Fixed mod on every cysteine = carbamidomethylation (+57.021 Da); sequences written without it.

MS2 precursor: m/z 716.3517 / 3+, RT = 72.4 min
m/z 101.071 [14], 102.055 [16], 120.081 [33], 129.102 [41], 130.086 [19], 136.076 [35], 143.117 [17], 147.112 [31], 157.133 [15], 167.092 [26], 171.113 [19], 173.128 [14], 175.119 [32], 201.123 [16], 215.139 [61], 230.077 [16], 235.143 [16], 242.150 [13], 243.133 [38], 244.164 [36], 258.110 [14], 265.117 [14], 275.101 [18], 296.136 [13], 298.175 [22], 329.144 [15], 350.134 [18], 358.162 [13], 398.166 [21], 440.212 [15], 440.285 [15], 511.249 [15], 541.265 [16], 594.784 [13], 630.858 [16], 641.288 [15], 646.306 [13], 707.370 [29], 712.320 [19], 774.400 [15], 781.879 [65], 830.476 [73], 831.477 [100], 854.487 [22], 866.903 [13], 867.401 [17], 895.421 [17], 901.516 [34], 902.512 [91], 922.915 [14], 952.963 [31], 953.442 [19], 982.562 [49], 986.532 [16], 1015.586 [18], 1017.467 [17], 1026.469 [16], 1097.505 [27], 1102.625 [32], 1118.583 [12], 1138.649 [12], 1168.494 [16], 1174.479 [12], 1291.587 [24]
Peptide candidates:
1. LEDNISAIGHASNLASESYR (confidence 99%)
PTMs: none | Elemental formula: C90H143N27O34 | Calculated monoisotopic mass: 2146.0291 Da | Precursor mass error: +2.0 ppm | Intensity explained: 28% | Cleavages seen: 10 of 19 | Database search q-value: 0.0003 | Observed mass: 2146.033 Da | Order not fixed by the main ion series: N4-I5, S6-I8, G9-H10, S12-L14, S16-Y19
Annotation: 102.055 [Imm-E], 136.076 [Imm-Y], 175.119 [y1], 215.139 [a2], 242.150 [internal-AIG], 243.133 [b2], 296.136 [internal-HAS], 358.162 [b3], 641.288 [y5], 646.306 [y12++], 712.320 [y6], 781.879 [y15++], 952.963 [y18++], 1017.467 [y19++], 1026.469 [y9], 1097.505 [y10], 1291.587 [y12]

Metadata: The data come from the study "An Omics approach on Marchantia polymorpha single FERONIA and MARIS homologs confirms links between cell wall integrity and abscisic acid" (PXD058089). The sample comes from Marchantia polymorpha. Sample conditions: run type: fraction series; material: thallus with rhizoids; pooled conditions: Tak-1, Tak-2, Mpfer-1, Mpmri-1; extract: strong cation exchange fractionation; fraction: SCX fraction 7. Proteolysis was carried out with trypsin. The mass spectrometer used was Q Exactive Plus, with HCD as the fragmentation method.